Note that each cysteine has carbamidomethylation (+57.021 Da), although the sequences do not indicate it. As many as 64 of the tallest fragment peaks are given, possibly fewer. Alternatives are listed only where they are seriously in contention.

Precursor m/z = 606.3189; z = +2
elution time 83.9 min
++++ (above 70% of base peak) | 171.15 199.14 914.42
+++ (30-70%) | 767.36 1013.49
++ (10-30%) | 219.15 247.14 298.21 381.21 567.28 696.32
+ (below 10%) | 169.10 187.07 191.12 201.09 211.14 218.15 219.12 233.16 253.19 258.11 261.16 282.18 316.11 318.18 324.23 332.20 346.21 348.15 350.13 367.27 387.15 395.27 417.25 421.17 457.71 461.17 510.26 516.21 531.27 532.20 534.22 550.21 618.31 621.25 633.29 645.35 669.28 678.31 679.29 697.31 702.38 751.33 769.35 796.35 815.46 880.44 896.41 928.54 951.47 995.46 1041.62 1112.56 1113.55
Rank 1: VVVFAEGEYAK
Estimated confidence: very high, 99%
Precursor mass error: -0.1 ppm
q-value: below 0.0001
From protein: Large ribosomal subunit protein uL1 (rplA, O67759)
Location: 78-88
Protein's organism: Aquifex aeolicus
Order not shown by the fragments: A10-K11
Marked peaks: {"218.15": "y2+", "381.21": "y3+", "510.26": "y4+", "567.28": "y5+", "696.32": "y6+", "767.36": "y7+", "914.42": "y8+", "457.71": "y8++", "1013.49": "y9+", "1112.56": "y10+", "199.14": "b2+", "298.21": "b3+", "645.35": "b6+", "702.38": "b7+", "678.31": "y6-H2O+", "679.29": "y6-NH3+", "896.41": "y8-H2O+", "171.15": "a2+", "187.07": "internal EG", "201.09": "internal AE", "219.15": "internal VF-CO", "247.14": "internal VF", "258.11": "internal AEG", "316.11": "internal EGE", "318.18": "internal VFA", "346.21": "internal VVF", "348.15": "internal FAE", "350.13": "internal GEY", "387.15": "internal AEGE", "417.25": "internal VVFA", "421.17": "internal GEYA"}
Probable co-eluting peptide: APLIIGPGGSTVK/2 at m/z 605.36, with b2+ 169.10, b3+ 282.18, b4+ 395.27, y9+ 815.46, y10+ 928.54, y11+ 1041.62

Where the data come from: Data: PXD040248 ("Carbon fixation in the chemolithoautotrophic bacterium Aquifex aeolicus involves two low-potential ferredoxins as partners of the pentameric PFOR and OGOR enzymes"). The analysed material came from Aquifex aeolicus. The proteins underwent trypsin digestion. Mass spectrometer Q Exactive, fragmentation HCD.